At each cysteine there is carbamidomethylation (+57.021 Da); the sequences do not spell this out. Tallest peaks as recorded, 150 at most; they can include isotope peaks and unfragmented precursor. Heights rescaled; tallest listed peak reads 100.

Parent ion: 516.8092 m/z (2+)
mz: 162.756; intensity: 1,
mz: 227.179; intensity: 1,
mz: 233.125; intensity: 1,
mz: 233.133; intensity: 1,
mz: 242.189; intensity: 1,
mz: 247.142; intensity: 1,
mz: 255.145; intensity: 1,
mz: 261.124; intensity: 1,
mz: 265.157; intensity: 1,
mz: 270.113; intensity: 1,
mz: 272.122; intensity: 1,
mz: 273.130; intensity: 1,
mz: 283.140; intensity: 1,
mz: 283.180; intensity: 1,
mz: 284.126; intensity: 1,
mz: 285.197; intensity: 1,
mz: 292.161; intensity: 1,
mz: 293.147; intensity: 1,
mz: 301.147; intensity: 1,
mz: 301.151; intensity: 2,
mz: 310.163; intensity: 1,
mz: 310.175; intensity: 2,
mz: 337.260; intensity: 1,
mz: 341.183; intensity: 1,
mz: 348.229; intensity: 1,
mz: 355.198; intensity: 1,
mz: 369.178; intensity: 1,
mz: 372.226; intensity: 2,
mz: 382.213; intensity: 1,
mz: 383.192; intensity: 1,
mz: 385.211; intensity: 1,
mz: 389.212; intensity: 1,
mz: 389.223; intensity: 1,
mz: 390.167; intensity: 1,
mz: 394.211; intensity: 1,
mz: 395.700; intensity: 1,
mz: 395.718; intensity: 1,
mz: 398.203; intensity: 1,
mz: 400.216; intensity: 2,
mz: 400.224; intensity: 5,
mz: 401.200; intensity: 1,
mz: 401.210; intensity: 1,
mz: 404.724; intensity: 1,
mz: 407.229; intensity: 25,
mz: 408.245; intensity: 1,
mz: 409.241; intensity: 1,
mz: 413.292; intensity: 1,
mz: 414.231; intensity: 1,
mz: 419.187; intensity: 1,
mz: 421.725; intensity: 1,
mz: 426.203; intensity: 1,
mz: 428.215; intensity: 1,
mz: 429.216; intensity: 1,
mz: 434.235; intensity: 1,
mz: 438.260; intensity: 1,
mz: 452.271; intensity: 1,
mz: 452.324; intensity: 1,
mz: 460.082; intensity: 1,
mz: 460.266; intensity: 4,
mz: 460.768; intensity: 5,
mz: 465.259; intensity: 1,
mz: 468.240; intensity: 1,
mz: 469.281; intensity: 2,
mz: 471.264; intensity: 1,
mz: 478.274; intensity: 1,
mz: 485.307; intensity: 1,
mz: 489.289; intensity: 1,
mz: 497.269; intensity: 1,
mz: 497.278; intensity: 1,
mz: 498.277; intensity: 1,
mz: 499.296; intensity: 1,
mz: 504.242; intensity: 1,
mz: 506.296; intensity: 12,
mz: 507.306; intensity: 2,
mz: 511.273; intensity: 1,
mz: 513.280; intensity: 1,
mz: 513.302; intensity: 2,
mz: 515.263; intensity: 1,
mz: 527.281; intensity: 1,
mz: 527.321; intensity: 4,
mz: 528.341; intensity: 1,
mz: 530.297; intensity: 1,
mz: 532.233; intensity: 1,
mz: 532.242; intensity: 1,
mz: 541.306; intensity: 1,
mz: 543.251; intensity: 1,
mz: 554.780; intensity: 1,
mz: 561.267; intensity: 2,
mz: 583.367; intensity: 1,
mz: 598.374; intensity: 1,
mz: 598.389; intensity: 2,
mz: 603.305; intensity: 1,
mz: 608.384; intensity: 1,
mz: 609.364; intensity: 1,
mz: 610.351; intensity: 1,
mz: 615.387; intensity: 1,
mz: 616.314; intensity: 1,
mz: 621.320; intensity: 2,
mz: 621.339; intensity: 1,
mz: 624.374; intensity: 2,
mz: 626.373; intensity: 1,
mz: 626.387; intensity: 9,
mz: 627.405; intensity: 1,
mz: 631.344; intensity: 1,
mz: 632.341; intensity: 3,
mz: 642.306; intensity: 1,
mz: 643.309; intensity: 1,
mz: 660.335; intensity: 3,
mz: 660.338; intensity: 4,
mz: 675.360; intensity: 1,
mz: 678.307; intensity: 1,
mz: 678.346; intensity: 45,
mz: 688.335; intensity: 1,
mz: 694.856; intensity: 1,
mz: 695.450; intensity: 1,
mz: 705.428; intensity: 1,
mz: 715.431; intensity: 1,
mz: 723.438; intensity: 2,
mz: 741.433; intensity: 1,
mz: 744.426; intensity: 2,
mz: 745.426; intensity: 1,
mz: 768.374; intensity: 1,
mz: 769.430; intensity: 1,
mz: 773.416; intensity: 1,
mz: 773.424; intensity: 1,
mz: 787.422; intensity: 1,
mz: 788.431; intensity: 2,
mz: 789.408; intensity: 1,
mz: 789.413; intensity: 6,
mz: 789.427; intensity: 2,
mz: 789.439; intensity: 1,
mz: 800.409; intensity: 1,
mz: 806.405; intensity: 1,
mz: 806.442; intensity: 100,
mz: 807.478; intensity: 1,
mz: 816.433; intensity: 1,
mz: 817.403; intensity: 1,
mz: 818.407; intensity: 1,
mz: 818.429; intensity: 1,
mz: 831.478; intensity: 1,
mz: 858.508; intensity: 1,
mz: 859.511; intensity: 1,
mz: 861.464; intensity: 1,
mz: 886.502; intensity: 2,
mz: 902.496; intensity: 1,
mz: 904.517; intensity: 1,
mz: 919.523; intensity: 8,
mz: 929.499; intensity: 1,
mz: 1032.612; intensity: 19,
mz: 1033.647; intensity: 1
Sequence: LIKGDVPYK
Confidence in the match: 99%
Other contenders: none in contention
PTMs: none
Chemical formula: C49H81N11O13
Protein: T9SS C-terminal target domain-containing protein (D1632_11810, A0A3M7L6U2)
Residues: 679-687
Organism: Chryseobacterium nematophagum
Peaks accounted for: 261.124: internal PY | 272.122: internal GDV | 293.147: y2-NH3 | 301.151: internal KGD | 310.175: y2 | 337.260: b3-H2O | 369.178: internal GDVP | 400.216: internal KGDV | 407.229: y3 | 460.266: y8(2+) | 506.296: y4 | 527.321: b5 | 598.389: a6 | 609.364: b6-NH3 | 621.320: y5 | 626.387: b6 | 660.335: y6-H2O | 678.346: y6 | 705.428: b7-H2O | 723.438: b7 | 788.431: y7-H2O | 789.413: y7-NH3 | 806.442: y7 | 858.508: a8 | 859.511: a8 isotope | 886.502: b8 | 902.496: y8-NH3 | 919.523: y8 | 1032.612: p

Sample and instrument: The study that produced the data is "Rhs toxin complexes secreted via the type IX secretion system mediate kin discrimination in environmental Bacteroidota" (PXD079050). Source species: Chryseobacterium nematophagum. The peptides result from digestion with trypsin. Mass spectrometer used: timsTOF HT.